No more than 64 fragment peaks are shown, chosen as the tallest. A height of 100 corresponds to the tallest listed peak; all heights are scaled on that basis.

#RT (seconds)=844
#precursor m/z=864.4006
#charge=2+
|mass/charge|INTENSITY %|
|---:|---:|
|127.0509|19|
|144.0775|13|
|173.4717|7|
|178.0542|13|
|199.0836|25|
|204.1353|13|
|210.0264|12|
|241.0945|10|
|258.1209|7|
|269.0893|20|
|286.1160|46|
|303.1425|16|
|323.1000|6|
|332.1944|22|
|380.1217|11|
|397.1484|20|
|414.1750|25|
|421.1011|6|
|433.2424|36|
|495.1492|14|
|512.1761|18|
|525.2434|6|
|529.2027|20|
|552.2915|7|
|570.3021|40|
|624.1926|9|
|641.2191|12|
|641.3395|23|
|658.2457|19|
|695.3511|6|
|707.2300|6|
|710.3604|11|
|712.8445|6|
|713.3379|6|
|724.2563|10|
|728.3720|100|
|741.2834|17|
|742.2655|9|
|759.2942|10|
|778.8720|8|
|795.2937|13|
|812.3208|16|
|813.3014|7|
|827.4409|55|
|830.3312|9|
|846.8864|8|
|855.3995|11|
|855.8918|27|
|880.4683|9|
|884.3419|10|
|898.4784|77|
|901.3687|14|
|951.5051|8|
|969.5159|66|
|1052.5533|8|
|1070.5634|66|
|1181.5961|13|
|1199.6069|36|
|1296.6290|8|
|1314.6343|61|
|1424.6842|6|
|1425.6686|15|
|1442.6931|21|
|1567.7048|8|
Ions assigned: no ion series assigned
Match: no confident match
Precursor neutral mass: 1726.787 Da

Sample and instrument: Derived from Candidatus Kuenenia stuttgartensis. Sample conditions: run type: fraction series; strain: CSTR1; material: cell extract; extract: size exclusion fraction F3 (0.5 mL); fraction: F3. Protease for the digest: trypsin. Mass spectrometer Orbitrap Fusion, fragmentation HCD.